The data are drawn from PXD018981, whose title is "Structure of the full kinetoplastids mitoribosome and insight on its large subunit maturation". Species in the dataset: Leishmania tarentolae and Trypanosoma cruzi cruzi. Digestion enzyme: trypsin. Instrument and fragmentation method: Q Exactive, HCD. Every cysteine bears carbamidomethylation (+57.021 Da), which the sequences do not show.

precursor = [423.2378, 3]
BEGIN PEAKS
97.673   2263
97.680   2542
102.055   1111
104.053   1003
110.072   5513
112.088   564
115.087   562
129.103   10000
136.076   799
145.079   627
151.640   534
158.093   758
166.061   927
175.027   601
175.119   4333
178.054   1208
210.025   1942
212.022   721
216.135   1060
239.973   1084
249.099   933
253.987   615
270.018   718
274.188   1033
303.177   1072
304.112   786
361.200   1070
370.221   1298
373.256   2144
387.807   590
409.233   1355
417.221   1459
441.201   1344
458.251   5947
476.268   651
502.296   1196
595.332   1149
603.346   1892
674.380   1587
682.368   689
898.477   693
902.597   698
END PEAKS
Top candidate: VRNPGASKPWR
How sure: almost certain, 99%
PTMs: none
Calculated monoisotopic mass: 1266.6945 Da
Bond coverage: 6 of 10
From protein: G domain-containing protein (LtaPh_3009700, A0A640KLT9)
Location: 27-37
Species: Leishmania tarentolae
Order not shown by the fragments: V1-N3, P4-A6
Peak assignments:
112.09 → Imm-R-NH3
158.09 → y1-NH3
175.12 → y1
361.20 → y2
370.22 → b3
458.25 → y3
595.33 → b6
682.37 → b7